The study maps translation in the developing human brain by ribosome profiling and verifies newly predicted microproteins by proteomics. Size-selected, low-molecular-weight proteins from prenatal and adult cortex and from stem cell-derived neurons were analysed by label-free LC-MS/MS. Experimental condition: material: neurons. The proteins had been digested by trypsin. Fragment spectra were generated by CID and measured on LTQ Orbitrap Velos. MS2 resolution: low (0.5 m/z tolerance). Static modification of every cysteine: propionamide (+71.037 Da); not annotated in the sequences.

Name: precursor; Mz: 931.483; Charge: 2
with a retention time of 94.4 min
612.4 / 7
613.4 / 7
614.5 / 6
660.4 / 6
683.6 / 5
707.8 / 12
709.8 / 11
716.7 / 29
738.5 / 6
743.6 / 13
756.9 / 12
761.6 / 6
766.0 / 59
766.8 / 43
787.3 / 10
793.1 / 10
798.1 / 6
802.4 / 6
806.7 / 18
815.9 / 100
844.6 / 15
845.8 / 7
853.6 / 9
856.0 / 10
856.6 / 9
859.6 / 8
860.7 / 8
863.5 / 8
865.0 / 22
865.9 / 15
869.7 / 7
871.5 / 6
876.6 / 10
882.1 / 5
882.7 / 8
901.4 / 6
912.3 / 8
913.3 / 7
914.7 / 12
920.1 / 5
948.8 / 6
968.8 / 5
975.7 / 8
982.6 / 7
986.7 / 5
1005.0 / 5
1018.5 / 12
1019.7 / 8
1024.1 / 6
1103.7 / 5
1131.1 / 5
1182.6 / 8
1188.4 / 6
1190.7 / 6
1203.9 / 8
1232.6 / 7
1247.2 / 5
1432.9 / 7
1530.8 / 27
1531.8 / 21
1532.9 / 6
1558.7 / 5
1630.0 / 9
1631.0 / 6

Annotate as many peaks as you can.
787.3: y7+
844.6: y8+ +G
986.7: y10+ +AA
761.6: b7+
876.6: b8+ +D
1018.5: b10+ +AA
1190.7: b12+ +GD
716.7: b14++ +KL
1530.8: b15+ +V
766.0: b15++
1630.0: b16+ +V
815.9: b16++
865.0: b17++ +V
743.6: b7-H2O+
859.6: b8-NH3+
845.8: y8+ isotope
1531.8: b15+ isotope
1631.0: b16+ isotope

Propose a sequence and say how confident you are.
TAFQEALDAAGDKLVVVD
Confidence: high

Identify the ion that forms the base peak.
The m/z 815.9 peak is b16++, meaning the first 16 residues (TAFQEALDAAGDKLVV), charge 2+.

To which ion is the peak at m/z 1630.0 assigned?
m/z 1630.0: b16+, the first 16 residues (TAFQEALDAAGDKLVV), charge 1+.